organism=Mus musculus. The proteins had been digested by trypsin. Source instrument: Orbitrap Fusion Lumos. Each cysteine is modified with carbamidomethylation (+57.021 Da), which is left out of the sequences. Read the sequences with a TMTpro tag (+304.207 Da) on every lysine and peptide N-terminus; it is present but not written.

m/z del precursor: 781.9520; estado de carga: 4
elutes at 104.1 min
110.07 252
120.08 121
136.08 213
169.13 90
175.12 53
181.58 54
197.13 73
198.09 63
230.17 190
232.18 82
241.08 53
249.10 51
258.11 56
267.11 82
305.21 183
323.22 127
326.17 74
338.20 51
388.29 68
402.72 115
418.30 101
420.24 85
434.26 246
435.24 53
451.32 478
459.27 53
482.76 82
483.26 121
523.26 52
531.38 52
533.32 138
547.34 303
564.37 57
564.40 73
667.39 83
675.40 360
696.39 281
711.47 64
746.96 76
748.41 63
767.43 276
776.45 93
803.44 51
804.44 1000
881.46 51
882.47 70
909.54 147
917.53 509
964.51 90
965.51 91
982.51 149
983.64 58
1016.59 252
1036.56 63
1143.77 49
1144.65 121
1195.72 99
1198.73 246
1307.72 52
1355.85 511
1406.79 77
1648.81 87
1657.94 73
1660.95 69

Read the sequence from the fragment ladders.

The precursor appears at m/z 781.9520 with charge 4+; its neutral mass is 3123.779 Da.

y ions in order from the C-terminus, measured from water plus a proton (19.018):
y1 451.32: +432.30 = K(+304.21)
y2 564.40: +113.08 = L/I
y3 711.47: +147.07 = F
y4 1143.77: +432.30 = K(+304.21)
y6 1355.85: +212.08 = a gap that could be D + P
Step from the last y ion to MH+: 1768.94 = an unresolved gap

b series read N-terminus first; origin at a proton (1.007):
b1 434.26: +433.25 = E with the terminal +304.21
b2 547.34: +113.08 = L/I
b3 675.40: +128.06 = Q
b4 804.44: +129.04 = E
b5 917.53: +113.09 = L/I
b6 1016.59: +99.06 = V
b7 1144.65: +128.06 = Q
b8 1307.72: +163.07 = Y

Across the two ladders, b 1307.72 to the complement of y 1355.85: 462.22 = an unresolved gap

What the steps support is ELQELVQY<gap 462.22><gap 212.08>KFLK; they leave the rest open. Each L may be isoleucine.

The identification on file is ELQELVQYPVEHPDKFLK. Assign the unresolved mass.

462.22: PVEH, 462.223 by calculation
212.08: PD, 212.080 by calculation
The whole peptide comes to 3123.779 Da, against 3123.779 measured.

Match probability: 99%
Fragment matches:
H immonium 110.07
F immonium 120.08
Y immonium 136.08
PV-CO internal 169.13
PV internal 197.13
EH-H2O internal 249.10
QE internal 258.11
EH internal 267.11
tag ion 305.21
PVE internal 326.17
b1 434.26
y1 451.32
b2 547.34
y2 564.40
b3 675.40
y3 711.47
y7^2+ 746.96
a4 776.45
b4 804.44
y10^2+ 909.54
b5 917.53
b14-H2O^2+ 982.51
b6 1016.59
y4 1143.77
b7 1144.65
b8 1307.72
y6 1355.85